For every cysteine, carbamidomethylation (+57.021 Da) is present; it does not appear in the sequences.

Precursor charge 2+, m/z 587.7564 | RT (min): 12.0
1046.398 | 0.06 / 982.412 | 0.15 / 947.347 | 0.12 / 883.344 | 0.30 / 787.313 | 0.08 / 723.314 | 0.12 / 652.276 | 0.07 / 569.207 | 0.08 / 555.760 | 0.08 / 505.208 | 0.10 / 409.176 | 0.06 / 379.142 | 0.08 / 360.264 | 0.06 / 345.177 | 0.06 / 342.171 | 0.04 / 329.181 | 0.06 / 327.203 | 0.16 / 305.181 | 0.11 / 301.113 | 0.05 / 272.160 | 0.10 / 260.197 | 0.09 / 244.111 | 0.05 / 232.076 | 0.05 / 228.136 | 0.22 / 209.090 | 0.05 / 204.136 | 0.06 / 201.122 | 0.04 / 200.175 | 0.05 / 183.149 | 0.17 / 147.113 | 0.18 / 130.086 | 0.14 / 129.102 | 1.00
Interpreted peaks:
147.113: y1
409.176: y3
569.207: y4
787.313: y6
947.347: y7
129.102: y1-18
130.086: y1-17
345.177: y3-64
505.208: y4-64
652.276: y5-64
723.314: y6-64
883.344: y7-64
982.412: y8-64
200.175: a2
555.760: precursor-64(2+)
Suggested sequence: KVCAFCM[Oxidation]DK (99%)
Elemental formula: C48H79N13O15S3
Calculated mass: 1173.4981 Da
Intensity explained: 64%
Backbone bonds with an ion: 5 of 8

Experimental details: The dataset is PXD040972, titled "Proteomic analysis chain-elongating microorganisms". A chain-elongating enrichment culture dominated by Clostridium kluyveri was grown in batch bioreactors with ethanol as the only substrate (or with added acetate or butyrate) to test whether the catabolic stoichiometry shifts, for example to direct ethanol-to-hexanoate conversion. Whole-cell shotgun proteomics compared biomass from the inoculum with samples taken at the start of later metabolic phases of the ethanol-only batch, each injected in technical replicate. The sample: organism: Clostridium kluyveri-dominated enrichment culture; material: cell pellet; medium: mineral medium. Digestion: trypsin. The spectra come from Q Exactive, and fragmentation was by HCD.